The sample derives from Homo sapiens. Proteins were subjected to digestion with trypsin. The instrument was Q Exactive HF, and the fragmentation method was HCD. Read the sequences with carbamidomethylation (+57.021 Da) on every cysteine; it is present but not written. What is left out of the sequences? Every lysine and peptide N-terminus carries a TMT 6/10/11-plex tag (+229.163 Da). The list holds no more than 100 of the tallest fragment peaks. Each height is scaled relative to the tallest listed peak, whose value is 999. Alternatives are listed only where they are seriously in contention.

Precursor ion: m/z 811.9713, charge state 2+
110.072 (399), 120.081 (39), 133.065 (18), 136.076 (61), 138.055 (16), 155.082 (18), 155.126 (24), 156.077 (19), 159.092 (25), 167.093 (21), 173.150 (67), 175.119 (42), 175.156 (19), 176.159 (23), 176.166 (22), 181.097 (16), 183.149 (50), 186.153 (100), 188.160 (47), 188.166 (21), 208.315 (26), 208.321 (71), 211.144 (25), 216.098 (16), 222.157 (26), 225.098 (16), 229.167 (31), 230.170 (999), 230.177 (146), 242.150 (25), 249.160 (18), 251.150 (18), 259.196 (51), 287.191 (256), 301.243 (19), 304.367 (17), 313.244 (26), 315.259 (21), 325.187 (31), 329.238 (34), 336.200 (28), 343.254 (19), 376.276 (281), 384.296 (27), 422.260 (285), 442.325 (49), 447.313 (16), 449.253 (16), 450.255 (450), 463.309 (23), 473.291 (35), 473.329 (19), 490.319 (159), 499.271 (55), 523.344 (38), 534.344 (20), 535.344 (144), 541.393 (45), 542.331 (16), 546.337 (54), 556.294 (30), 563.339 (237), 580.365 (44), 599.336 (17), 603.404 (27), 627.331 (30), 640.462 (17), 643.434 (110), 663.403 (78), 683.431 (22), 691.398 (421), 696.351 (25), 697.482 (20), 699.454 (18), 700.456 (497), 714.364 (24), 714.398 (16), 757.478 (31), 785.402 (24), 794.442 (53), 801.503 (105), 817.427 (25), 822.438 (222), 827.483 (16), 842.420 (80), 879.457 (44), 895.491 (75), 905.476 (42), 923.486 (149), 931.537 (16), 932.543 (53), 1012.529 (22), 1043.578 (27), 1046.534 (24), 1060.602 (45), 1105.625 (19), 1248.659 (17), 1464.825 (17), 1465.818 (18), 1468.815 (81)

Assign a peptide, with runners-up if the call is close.
GYIQMTPLNK, near certain

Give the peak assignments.
136.076 is immonium Y, 183.149 is int. PL-CO, 211.144 is int. PL, 230.170 is tag ion, 242.150 is int. IQ, 259.196 is a1, 287.191 is b1, 325.187 is int. PLN, 376.276 is y1, 422.260 is a2, 450.255 is b2, 473.291 is y2-NH3, 490.319 is y2, 535.344 is a3, 563.339 is b3, 603.404 is y3, 663.403 is a4, 683.431 is y4-NH3, 691.398 is b4, 700.456 is y4, 794.442 is a5, 801.503 is y5, 822.438 is b5, 895.491 is a6, 905.476 is b6-H2O, 923.486 is b6, 932.543 is y6, 1043.578 is y7-NH3, 1060.602 is y7

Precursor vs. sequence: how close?
Calc. m/z 811.9706, error +0.8 ppm.

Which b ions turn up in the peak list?
b1, b2, b3, b4, b5 and b6.

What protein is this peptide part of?
Multidrug resistance-associated protein 1 (ABCC1, P33527), residues 63 to 72.